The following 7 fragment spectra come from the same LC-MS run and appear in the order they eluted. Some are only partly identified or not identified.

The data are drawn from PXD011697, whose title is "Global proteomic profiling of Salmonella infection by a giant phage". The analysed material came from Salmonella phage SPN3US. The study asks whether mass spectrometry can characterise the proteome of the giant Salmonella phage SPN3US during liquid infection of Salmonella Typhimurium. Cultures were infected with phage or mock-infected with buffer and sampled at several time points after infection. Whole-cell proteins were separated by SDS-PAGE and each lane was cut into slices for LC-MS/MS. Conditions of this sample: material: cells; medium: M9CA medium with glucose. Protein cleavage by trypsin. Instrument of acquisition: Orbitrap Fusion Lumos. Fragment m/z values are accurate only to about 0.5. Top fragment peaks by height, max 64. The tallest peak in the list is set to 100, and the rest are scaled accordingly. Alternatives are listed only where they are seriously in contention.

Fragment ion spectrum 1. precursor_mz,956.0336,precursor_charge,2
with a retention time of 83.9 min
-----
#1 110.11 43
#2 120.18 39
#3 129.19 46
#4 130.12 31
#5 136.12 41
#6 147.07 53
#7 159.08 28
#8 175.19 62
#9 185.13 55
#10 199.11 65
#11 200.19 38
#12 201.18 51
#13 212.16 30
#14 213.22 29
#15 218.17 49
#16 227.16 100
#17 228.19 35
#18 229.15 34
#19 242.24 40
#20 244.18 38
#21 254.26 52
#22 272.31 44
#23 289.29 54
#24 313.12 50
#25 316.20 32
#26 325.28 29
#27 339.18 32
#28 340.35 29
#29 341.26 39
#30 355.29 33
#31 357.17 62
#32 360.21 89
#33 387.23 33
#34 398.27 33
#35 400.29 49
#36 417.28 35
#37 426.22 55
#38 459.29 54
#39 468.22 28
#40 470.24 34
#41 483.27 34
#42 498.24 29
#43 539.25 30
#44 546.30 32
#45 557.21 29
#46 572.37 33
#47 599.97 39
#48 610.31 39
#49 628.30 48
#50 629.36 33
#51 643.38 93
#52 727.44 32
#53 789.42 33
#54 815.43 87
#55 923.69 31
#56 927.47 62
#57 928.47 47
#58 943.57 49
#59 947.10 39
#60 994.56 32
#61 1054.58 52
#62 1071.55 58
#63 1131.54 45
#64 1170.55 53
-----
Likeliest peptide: IASLDQLVQQGN[+0.9840]ALVAAAK [0.95]
Fragment matches: 147.07 [y(1) +K] | 218.17 [y(2) +A] | 289.29 [y(3) +A] | 360.21 [y(4) +A] | 459.29 [y(5) +V] | 572.37 [y(6) +L] | 643.38 [y(7) +A] | 815.43 [y(9) +GN[+0.9840]] | 943.57 [y(10) +Q] | 1071.55 [y(11) +Q] | 1170.55 [y(12) +V] | 185.13 [b(2) +IA] | 628.30 [b(6)] | 610.31 [b(6)-H2O] | 244.18 [a(3)] | 947.10 [precursor-H2O(2+)]

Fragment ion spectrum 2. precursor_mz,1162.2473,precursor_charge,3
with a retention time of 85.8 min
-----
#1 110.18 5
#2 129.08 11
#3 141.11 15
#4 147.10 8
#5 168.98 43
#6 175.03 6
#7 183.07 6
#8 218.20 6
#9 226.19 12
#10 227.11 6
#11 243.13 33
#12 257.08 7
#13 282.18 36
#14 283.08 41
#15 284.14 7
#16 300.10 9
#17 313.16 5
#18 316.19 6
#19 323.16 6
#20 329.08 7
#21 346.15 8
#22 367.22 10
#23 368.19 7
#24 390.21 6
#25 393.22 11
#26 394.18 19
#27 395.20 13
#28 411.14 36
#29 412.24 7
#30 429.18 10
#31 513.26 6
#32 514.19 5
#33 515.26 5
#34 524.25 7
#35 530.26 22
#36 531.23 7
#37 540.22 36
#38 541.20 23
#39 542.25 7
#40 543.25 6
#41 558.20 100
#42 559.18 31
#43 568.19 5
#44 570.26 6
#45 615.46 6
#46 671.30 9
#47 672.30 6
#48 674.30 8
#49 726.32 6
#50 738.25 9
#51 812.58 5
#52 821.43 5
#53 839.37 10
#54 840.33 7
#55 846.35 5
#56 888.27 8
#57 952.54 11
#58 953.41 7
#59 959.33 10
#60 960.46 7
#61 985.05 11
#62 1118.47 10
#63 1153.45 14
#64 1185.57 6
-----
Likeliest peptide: [+26.0157]-AANKFPAIIYGGSEAPIAIELDHDQVM[+15.9949]NMQAK [0.25]; or [+26.0157]-AANKFPAIIYGGSEAPIAIELDHDQVMNM[+15.9949]QAK [0.15]
Fragment matches for the leading candidate: 147.10 [y(1) +K] | 218.20 [y(2) +A] | 346.15 [y(3) +Q] | 738.25 [y(6) +M[+15.9949]NM] | 985.05 [y(17)(2+)] | 1185.57 [y(22)(2+)] | 168.98 [b(2) +[+26.0157]-AA] | 283.08 [b(3) +N] | 411.14 [b(4) +K] | 558.20 [b(5) +F] | 726.32 [b(7) +PA] | 839.37 [b(8) +I] | 952.54 [b(9) +I] | 129.08 [y(1)-H2O] | 329.08 [y(3)-NH3] | 393.22 [b(4)-H2O] | 394.18 [b(4)-NH3] | 540.22 [b(5)-H2O] | 821.43 [b(8)-H2O] | 141.11 [a(2)] | 530.26 [a(5)] | 412.24 [b(4) M+1] | 559.18 [b(5) M+1] | 840.33 [b(8) M+1] | 953.41 [b(9) M+1]

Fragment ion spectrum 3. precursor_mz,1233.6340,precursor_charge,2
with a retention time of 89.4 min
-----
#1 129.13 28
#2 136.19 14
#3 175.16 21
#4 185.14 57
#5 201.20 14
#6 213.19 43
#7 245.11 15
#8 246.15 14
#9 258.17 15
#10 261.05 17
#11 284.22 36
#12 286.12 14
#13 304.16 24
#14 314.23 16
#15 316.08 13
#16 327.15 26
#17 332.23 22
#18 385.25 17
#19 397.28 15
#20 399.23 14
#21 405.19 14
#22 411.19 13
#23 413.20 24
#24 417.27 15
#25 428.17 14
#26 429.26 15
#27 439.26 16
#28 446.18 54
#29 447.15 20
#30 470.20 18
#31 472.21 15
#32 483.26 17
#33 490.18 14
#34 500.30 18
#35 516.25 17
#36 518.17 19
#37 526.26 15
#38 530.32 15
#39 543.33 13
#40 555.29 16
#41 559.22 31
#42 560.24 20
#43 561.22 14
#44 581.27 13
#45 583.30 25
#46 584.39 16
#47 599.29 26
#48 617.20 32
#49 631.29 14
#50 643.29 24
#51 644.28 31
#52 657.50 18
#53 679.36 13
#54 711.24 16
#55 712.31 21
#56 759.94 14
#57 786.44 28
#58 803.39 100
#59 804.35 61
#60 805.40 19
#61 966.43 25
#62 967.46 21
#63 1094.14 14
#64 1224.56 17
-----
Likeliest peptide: VLTSDTLQAELAEQYPFLNANK selected as M+1 [0.98]
Fragment matches: 261.05 [y(2) +NK] | 332.23 [y(3) +A] | 446.18 [y(4) +N] | 559.22 [y(5) +L] | 803.39 [y(7) +PF] | 966.43 [y(8) +Y] | 213.19 [b(2) +VL] | 314.23 [b(3) +T] | 516.25 [b(5) +SD] | 617.20 [b(6) +T] | 129.13 [y(1)-H2O] | 428.17 [y(4)-H2O] | 599.29 [b(6)-H2O] | 712.31 [b(7)-H2O] | 185.14 [a(2)] | 286.12 [a(3)] | 447.15 [y(4) M+1] | 804.35 [y(7) M+1]

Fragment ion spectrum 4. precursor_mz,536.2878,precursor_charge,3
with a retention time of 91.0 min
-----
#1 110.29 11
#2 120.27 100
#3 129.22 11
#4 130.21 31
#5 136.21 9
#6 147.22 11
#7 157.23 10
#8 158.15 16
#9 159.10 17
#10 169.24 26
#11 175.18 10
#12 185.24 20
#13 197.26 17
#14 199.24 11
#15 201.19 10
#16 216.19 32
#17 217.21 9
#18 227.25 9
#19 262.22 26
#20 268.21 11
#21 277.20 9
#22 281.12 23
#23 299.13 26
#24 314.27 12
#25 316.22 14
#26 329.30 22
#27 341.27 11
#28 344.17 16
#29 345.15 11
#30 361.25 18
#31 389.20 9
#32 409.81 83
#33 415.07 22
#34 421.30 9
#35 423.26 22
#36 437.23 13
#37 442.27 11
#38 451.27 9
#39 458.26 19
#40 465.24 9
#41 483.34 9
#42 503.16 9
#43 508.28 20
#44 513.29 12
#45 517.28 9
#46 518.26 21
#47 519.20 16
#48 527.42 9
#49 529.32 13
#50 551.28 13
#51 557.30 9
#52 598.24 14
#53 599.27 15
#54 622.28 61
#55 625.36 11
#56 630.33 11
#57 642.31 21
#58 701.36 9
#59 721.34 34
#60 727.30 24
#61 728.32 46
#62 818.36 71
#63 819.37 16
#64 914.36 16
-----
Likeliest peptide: TNILAEFPVAW[+3.9949]VDK [0.90]
Fragment matches: 147.22 [y(1) +K] | 262.22 [y(2) +D] | 361.25 [y(3) +V] | 551.28 [y(4) +W[+3.9949]] | 622.28 [y(5) +A] | 721.34 [y(6) +V] | 818.36 [y(7) +P] | 409.81 [y(7)(2+)] | 483.34 [y(8)(2+) +F] | 216.19 [b(2) +TN] | 329.30 [b(3) +I] | 442.27 [b(4) +L] | 513.29 [b(5) +A] | 642.31 [b(6) +E] | 344.17 [y(3)-NH3] | 625.36 [b(6)-NH3] | 120.27 [imm F] | 819.37 [y(7) M+1]

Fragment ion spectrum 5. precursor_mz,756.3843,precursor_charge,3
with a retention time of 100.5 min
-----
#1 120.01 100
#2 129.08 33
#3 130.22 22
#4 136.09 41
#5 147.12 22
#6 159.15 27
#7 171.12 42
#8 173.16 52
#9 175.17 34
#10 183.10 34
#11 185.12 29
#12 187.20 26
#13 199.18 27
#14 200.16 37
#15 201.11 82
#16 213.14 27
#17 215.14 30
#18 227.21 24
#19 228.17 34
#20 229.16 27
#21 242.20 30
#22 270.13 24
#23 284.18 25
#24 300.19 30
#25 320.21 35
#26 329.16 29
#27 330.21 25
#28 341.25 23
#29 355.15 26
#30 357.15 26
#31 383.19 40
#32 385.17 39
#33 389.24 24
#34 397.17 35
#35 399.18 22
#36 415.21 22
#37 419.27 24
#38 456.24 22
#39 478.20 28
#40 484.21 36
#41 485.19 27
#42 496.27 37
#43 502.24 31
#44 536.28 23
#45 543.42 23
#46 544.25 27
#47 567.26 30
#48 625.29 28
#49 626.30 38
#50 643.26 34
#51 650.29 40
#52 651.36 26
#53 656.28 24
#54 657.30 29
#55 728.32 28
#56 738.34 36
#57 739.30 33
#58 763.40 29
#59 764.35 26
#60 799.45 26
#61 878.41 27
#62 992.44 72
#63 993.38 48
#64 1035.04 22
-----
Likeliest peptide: VTFATPDGDVTAVNDLNFTLR selected as M+1 [0.99]
Fragment matches: 175.17 [y(1) +R] | 389.24 [y(3) +TL] | 536.28 [y(4) +F] | 650.29 [y(5) +N] | 763.40 [y(6) +L] | 878.41 [y(7) +D] | 992.44 [y(8) +N] | 201.11 [b(2) +VT] | 419.27 [b(4) +FA] | 502.24 [b(10)(2+)] | 270.13 [y(2)-H2O] | 183.10 [b(2)-H2O] | 173.16 [a(2)] | 320.21 [a(3)] | 120.01 [imm F] | 993.38 [y(8) M+1]

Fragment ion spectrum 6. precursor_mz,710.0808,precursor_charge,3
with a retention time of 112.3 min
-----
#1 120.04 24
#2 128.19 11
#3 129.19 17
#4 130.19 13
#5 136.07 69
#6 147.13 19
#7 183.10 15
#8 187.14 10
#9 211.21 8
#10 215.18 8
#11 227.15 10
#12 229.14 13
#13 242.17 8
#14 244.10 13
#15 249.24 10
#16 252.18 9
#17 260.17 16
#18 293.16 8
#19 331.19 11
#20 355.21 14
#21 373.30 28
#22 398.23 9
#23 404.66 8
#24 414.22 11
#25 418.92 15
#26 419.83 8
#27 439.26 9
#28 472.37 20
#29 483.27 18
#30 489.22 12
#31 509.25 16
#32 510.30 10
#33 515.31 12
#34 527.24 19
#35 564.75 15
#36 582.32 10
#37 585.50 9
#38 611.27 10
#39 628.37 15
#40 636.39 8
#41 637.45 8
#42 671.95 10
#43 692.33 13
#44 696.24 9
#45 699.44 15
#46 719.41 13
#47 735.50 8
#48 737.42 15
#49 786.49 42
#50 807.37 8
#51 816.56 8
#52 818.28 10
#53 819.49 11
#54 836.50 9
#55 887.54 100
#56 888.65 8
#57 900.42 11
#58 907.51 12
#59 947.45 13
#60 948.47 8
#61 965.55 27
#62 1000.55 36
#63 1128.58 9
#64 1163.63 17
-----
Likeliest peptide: [+42.0106]-LNKEPIVEYLTSNIVLLK [0.65]
Fragment matches: 147.13 [y(1) +K] | 260.17 [y(2) +L] | 373.30 [y(3) +L] | 187.14 [y(3)(2+)] | 472.37 [y(4) +V] | 585.50 [y(5) +I] | 293.16 [y(5)(2+)] | 699.44 [y(6) +N] | 786.49 [y(7) +S] | 887.54 [y(8) +T] | 1000.55 [y(9) +L] | 1163.63 [y(10) +Y] | 582.32 [y(10)(2+)] | 398.23 [b(3) +[+42.0106]-LNK] | 527.24 [b(4) +E] | 737.42 [b(6) +PI] | 836.50 [b(7) +V] | 418.92 [b(7)(2+)] | 965.55 [b(8) +E] | 483.27 [b(8)(2+)] | 1128.58 [b(9) +Y] | 564.75 [b(9)(2+)] | 671.95 [b(11)(2+) +LT] | 355.21 [y(3)-H2O] | 509.25 [b(4)-H2O] | 719.41 [b(6)-H2O] | 819.49 [b(7)-NH3] | 947.45 [b(8)-H2O] | 242.17 [a(2) or y(2)-H2O] | 136.07 [imm Y] | 888.65 [y(8) M+1]

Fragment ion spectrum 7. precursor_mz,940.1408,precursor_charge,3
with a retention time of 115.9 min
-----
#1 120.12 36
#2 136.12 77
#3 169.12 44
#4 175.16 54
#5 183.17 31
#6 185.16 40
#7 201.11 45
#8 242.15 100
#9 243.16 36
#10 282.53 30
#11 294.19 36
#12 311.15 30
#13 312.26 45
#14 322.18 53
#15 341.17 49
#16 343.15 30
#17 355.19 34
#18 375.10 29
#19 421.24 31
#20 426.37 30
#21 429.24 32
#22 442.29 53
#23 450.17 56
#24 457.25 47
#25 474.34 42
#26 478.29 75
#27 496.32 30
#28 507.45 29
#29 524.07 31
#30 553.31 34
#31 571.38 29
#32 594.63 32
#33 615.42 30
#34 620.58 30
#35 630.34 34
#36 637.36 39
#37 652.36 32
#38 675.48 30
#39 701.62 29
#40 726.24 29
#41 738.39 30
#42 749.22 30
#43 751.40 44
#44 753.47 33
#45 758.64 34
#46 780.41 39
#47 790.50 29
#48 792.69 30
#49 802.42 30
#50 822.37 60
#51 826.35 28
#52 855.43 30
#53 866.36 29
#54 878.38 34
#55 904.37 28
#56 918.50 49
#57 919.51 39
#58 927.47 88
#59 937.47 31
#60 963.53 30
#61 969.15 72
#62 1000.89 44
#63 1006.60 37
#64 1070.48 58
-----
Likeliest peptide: LQLADGSSALVTTVYDLTM[+15.9949]ANYGLER selected as M+1 [0.90]
Fragment matches: 175.16 [y(1) +R] | 474.34 [y(4) +GLE] | 637.36 [y(5) +Y] | 751.40 [y(6) +N] | 822.37 [y(7) +A] | 1070.48 [y(9) +TM[+15.9949]] | 242.15 [b(2) +LQ] | 355.19 [b(3) +L] | 426.37 [b(4) +A] | 826.35 [b(9)-NH3] | 620.58 [b(13)-H2O(2+)] | 136.12 [imm Y]